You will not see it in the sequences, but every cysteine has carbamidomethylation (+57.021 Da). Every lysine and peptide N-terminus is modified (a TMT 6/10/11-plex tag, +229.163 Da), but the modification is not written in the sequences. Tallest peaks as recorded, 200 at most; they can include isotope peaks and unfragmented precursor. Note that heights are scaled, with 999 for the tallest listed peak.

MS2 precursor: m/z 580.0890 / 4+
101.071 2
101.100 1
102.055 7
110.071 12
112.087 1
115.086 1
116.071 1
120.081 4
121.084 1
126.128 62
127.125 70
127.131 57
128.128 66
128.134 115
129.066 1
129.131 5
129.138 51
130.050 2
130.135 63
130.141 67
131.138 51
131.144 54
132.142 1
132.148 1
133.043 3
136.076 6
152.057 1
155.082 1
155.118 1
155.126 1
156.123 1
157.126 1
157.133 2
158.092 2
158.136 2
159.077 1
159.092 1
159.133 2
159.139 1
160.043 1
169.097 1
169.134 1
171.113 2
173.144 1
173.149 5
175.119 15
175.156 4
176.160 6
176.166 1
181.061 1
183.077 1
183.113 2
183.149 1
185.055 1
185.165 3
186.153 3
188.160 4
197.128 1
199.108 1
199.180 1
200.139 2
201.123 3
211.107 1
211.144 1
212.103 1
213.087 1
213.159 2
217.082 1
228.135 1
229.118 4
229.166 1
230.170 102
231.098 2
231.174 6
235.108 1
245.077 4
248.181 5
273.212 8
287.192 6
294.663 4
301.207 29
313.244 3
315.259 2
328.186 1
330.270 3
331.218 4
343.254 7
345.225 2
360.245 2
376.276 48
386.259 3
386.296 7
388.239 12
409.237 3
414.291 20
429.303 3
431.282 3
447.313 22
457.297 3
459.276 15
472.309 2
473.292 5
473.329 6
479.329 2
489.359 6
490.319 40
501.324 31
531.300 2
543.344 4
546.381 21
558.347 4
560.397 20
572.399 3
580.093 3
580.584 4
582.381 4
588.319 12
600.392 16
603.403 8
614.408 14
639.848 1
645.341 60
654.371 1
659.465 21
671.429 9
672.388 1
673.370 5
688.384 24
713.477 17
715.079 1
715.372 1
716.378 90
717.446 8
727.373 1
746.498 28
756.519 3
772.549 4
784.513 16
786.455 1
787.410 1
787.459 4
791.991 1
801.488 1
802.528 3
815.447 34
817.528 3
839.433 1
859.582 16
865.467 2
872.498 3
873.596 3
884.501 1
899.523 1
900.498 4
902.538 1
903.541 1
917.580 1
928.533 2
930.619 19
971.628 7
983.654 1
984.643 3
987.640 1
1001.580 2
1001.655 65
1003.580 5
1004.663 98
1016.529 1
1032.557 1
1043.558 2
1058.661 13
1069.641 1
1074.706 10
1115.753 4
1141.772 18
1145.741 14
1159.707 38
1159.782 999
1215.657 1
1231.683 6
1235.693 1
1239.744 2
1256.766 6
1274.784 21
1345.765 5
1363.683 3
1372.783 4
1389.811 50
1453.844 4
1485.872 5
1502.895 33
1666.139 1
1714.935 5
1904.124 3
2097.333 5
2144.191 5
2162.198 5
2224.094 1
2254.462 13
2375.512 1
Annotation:
376.276 y1
490.319 y2
603.403 y3
717.446 y4
1074.706 y5
1145.741 y6
1274.784 y7
1389.811 y8
1502.895 y9
801.488 y10²⁺
331.218 b1
388.239 b2
459.276 b3
588.319 b4
645.341 b5
716.378 b6
815.447 b7
928.533 b8
1043.558 b9
1714.935 b13
472.309 y2-H2O
473.292 y2-NH3
1256.766 y7-H2O
1372.783 y8-NH3
1485.872 y9-NH3
360.245 a2
431.282 a3
688.384 a6
580.093 precursor⁴⁺
228.135 GAV internal
328.186 VLD internal
543.344 AKN internal
558.347 EAK internal
672.388 EAKN internal
673.370 DEAK internal
102.055 imm E
230.170 tag ion
126.128 reporter
127.125 reporter
127.131 reporter
128.128 reporter
128.134 reporter
129.131 reporter
129.138 reporter
130.135 reporter
130.141 reporter
131.138 reporter
131.144 reporter
132.142 reporter M+1
132.148 reporter M+1
231.174 tag ion M+1
Top hit: TGAEGAVLDEAKNINK, probability 99%
PTMs: only the fixed ones
Formula: C92[13C]12H176N23[15N]3O32
Precursor error: +0.5 ppm
Precursor neutral mass: 2316.327 Da
Residues whose order the peaks leave open: none

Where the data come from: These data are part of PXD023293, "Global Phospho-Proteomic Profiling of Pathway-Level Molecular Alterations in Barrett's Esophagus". The sample was prepared from Homo sapiens. The sample: material: esophageal biopsy; multiplexed: Barrett's esophagus, paired adjacent normal and non-Barrett's control biopsies. Proteolysis was carried out with trypsin. Instrument for these spectra: Q Exactive HF-X. The peak lists were processed by MaxQuant, which moves fragments of known charge to their 1+ m/z.